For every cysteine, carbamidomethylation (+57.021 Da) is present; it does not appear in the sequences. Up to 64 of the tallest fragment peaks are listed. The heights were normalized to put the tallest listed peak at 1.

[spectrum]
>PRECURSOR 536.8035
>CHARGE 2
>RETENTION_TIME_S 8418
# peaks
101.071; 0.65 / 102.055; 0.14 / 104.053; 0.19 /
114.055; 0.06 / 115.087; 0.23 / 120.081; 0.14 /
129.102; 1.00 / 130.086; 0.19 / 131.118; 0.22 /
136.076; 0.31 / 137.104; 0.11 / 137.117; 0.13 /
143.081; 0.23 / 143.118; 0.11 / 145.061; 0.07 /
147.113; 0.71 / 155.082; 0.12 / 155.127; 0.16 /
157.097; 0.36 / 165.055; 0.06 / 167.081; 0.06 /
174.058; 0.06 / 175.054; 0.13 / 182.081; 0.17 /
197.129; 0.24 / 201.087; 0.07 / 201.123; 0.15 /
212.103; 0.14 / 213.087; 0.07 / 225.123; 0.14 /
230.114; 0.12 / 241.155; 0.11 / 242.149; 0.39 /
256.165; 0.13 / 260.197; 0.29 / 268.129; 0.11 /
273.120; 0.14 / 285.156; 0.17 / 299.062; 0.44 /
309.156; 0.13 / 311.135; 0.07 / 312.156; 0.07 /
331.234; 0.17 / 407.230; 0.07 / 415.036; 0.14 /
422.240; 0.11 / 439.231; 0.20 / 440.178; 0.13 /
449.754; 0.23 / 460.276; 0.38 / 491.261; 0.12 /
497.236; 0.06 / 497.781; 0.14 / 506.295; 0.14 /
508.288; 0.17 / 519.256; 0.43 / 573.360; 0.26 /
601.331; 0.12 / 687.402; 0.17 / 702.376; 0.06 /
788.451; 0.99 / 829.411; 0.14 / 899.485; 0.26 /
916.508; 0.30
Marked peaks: 129.10 [a1], 788.45 [y7], 147.11 [y1], 101.07 [Q immonium], 460.28 [y4], 157.10 [b1], 916.51 [y8], 260.20 [y2], 573.36 [y5], 899.49 [y8-NH3], 449.75 [y8-H2O²⁺], 130.09 [y1-NH3], 687.40 [y6], 331.23 [y3], 285.16 [b2], 212.10 [QT-H2O internal], 102.06 [E immonium], 230.11 [QT internal], 268.13 [b2-NH3], 201.09 [EA internal]
ID: [Carbamyl]-LQTNIEALK
Certainty: 0.99
Modifications: carbamylation on the N-terminus; Formula: C46H81N13O16; Monoisotopic mass: 1071.5924 Da; Precursor error: +0.0 ppm; Share of listed intensity explained: 50%; Protein: Myoferlin (MYOF, Q9NZM1); Location: 667-675; Protein's organism: Homo sapiens; Order not fixed by the main ion series: none

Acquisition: The sample derives from Homo sapiens. Conditions of this sample: material: cells; strain: 143B.TK- and its rho0 derivative (mixed); method: SILAC labelling, Q Exactive; silac mix: rho0 cells versus parental 143B.TK- cells. The digesting enzyme was trypsin. Fragmentation was done with HCD.